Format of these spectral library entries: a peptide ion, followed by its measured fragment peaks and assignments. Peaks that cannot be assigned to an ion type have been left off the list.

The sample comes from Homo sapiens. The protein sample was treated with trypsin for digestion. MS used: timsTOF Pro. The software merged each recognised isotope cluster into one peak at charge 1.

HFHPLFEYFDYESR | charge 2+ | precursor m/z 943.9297
m/z 257.141 | y 1 | assignment a2
m/z 262.149 | y 3 | assignment y2
m/z 285.130 | y 3 | assignment b2
m/z 404.180 | y 21 | assignment b3-18
m/z 422.189 | y 5 | assignment b3
m/z 554.256 | y 7 | assignment y4
m/z 779.392 | y 2 | assignment b6
m/z 792.867 | y 3 | assignment y12-18^2
m/z 875.401 | y 3 | assignment y13^2
m/z 979.421 | y 3 | assignment y7
m/z 1108.461 | y 2 | assignment y8
m/z 1602.733 | y 16 | assignment y12
m/z 1886.854 | y 100 | assignment parent
Confidence: firm, 99%